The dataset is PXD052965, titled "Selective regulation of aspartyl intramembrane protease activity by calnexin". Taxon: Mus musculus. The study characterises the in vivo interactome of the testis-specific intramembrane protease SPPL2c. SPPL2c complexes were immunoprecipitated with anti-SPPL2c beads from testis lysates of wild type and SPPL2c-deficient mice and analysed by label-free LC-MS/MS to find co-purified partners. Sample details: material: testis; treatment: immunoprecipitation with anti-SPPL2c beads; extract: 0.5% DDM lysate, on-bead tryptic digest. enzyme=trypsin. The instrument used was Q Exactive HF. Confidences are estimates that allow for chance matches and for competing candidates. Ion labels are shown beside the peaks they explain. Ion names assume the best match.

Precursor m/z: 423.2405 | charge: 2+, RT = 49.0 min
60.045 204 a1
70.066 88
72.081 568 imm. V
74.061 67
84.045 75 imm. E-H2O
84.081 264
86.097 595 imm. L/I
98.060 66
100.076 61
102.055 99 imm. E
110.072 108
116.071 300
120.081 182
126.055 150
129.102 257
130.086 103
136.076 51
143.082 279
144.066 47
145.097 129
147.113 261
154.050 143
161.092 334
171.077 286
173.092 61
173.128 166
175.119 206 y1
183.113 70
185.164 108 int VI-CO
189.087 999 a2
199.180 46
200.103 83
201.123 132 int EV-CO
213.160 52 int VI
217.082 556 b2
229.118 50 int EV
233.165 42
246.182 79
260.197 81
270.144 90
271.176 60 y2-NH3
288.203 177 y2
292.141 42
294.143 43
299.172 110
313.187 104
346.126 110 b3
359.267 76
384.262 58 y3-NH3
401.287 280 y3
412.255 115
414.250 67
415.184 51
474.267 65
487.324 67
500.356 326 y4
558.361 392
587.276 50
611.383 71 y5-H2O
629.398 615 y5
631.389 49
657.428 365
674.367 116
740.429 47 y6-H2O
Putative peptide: SEEVILR [50%] / SEEVIIR [50%]
The I/L forms fit the peaks equally well.
Likely interfering peptide: STVAQLVK/2 at m/z 423.26, with 147.113 = y1 | 246.182 = y2 | 359.267 = y3 | 487.324 = y4 | 558.361 = y5 | 657.428 = y6